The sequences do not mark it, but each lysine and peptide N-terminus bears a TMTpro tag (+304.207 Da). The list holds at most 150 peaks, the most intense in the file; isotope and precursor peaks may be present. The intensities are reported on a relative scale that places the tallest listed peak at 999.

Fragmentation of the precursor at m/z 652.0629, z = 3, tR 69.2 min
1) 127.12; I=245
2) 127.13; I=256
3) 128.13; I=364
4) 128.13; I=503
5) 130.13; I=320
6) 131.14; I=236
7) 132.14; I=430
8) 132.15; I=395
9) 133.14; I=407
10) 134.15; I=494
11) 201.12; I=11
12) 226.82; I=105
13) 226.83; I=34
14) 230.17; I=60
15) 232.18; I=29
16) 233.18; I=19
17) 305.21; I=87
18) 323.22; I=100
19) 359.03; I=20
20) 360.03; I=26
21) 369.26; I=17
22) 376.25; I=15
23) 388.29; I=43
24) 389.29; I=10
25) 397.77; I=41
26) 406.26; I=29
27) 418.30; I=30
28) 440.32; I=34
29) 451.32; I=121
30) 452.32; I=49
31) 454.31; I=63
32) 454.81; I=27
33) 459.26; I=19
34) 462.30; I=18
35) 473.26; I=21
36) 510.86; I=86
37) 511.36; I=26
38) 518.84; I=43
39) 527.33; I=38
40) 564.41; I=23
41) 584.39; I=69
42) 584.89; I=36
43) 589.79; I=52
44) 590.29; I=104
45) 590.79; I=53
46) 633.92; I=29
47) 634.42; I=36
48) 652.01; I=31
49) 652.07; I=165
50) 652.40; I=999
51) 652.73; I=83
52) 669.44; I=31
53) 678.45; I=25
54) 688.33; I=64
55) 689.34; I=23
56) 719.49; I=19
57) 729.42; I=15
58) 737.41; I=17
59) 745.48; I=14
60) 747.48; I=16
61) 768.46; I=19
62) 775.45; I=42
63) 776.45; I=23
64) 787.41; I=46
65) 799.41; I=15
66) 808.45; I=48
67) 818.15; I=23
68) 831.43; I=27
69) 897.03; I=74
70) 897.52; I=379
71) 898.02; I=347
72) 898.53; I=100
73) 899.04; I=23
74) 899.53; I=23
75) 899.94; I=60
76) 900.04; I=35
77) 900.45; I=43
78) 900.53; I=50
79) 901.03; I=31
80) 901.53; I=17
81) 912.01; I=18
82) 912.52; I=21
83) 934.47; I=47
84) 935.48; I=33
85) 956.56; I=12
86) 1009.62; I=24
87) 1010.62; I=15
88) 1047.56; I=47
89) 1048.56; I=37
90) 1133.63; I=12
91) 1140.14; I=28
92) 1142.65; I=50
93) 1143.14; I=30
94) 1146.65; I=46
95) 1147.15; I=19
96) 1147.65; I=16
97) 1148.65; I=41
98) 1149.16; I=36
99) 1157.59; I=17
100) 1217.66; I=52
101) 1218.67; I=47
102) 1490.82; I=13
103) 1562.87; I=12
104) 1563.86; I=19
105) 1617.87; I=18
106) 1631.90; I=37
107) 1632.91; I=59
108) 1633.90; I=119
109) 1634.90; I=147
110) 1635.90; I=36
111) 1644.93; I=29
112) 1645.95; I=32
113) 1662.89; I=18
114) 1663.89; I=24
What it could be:
#1 KGILFVAAAGNER | very high, 99%
Mass error: +0.6 ppm
Matched intensity: 51%
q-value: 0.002
Protein: Serine protease/subtilase (Bd1283, Q6MNH2)
Location: 259-271
Protein's organism: Bdellovibrio bacteriovorus
Residues whose order the peaks leave open: A8-R13
Peaks accounted for:
688.33	y7
787.41	y8
934.47	y9
1047.56	y10
1217.66	y12
369.26	b1 2+
397.77	b2 2+
454.31	b3 2+
510.86	b4 2+
584.39	b5 2+
633.92	b6 2+
669.44	b7 2+
652.07	precursor 3+
305.21	tag ion
127.12	reporter
127.13	reporter
128.13	reporter
128.13	reporter
130.13	reporter
131.14	reporter
132.14	reporter
132.15	reporter
133.14	reporter
134.15	reporter
454.81	b3 2+ 13C
511.36	b4 2+ 13C
584.89	b5 2+ 13C
634.42	b6 2+ 13C
689.34	y7 13C
935.48	y9 13C
1048.56	y10 13C
1218.67	y12 13C

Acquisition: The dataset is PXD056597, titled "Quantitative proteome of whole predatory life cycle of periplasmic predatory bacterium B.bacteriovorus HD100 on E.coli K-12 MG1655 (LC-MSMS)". Species of origin: Bdellovibrio bacteriovorus HD100. Recorded for this sample: strain: HD100 and K-12 MG1655; material: cell pellet; genotype: wild type; medium: Ca/HEPES buffer. Proteins were proteolysed with trypsin. Tandem mass spectra were obtained on Orbitrap Fusion Lumos.